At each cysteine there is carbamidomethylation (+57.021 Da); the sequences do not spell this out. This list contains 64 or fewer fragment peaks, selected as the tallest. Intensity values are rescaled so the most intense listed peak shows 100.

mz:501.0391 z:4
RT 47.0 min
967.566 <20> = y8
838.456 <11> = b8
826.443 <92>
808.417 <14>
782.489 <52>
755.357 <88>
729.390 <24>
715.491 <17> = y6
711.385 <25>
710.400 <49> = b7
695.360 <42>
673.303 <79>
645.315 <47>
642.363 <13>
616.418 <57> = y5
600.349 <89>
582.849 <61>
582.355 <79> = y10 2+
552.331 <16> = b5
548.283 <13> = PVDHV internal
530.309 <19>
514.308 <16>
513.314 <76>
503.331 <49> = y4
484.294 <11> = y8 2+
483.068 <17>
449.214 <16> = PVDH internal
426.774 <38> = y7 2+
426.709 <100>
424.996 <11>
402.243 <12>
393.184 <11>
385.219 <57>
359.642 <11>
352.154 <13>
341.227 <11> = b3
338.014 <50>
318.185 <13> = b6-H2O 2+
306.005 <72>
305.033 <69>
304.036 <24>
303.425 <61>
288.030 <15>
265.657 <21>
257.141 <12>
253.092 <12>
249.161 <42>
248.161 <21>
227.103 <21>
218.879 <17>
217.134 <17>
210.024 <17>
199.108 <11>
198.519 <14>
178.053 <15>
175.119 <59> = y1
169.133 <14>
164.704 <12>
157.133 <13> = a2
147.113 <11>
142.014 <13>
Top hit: LARPNTGQPVDHVITVKR 99%
Chemical formula: C87H149N29O25 | Precursor mass error: -0.3 ppm | Cleavages seen: 10 of 17 | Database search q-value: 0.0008 | Protein match: U3 small nucleolar RNA-associated protein 15 homolog (Dvir\GJ16972, B4M7E0) | Precursor neutral mass: 2000.127 Da | Residues the ladder does not order: L1-R3, P4-N5, T6-G7, P9-V10, T15-K17

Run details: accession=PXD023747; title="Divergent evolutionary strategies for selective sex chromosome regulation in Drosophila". In terms of species, the sample is from Drosophila virilis. Recorded for this sample: treatment: FLAG pull-down of MSL2vir-FLAG; extract: anti-FLAG affinity purification, on-bead tryptic digest. Digested with trypsin. Instrument = Q Exactive HF; fragmentation = HCD.